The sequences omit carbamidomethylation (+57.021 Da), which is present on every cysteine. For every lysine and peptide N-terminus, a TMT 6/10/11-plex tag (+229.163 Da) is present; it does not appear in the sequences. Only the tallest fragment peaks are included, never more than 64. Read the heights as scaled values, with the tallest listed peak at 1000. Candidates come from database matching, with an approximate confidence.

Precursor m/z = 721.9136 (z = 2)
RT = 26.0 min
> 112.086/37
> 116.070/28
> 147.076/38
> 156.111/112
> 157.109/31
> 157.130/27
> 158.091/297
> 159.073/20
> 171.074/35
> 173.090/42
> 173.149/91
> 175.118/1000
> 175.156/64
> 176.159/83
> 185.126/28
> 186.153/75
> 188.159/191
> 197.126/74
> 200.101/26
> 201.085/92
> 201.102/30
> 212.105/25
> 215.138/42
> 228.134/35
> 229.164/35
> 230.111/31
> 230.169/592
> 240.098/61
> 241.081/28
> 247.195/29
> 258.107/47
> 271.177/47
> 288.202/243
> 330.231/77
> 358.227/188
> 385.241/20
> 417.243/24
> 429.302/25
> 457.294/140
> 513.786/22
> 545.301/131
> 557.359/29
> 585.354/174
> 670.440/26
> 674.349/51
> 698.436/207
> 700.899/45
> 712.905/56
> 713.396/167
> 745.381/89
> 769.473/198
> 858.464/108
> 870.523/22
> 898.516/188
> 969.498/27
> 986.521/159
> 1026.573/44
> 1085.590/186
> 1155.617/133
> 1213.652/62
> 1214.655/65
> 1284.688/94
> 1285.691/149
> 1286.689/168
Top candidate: QVQLAEQEIR
Certainty: 99%
Modified residues: only the fixed ones | Elemental formula: C59[13C]4H108N17[15N]O20 | Precursor error: +2.4 ppm | Intensity explained: 75% | Bond coverage: 9 of 9 | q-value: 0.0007
Fragment matches:
m/z 112.09: Imm-R-NH3
m/z 157.11: y1-H2O
m/z 158.09: y1-NH3
m/z 173.09: internal-AE-CO
m/z 175.12: y1
m/z 185.13: internal-LA
m/z 201.09: internal-AE
m/z 228.13: internal-VQ
m/z 230.11: internal-EQ-CO
m/z 230.17: intact tag
m/z 240.10: internal-EQ-H2O
m/z 258.11: internal-EQ
m/z 271.18: y2-NH3
m/z 288.20: y2
m/z 330.23: a1
m/z 358.23: b1
m/z 417.24: y3
m/z 429.30: a2
m/z 457.29: b2
m/z 545.30: y4
m/z 557.36: a3
m/z 585.35: b3
m/z 670.44: a4
m/z 674.35: y5
m/z 698.44: b4
m/z 712.91: parent-H2O²⁺
m/z 713.40: parent-NH3²⁺
m/z 745.38: y6
m/z 769.47: b5
m/z 858.46: y7
m/z 870.52: a6
m/z 898.52: b6
m/z 969.50: y8-NH3
m/z 986.52: y8
m/z 1026.57: b7
m/z 1085.59: y9
m/z 1155.62: b8

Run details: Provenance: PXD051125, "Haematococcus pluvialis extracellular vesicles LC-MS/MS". Sample conditions: organism: Haematococcus pluvialis; material: extracellular vesicles from culture medium; treatment: high light (350 µmol/m2/s) and sodium acetate (45 mM) stress; extract: exosome protein extraction kit, tryptic peptides; method: TMT labelling, HPLC fractionation, LC-MS/MS. Digested with trypsin.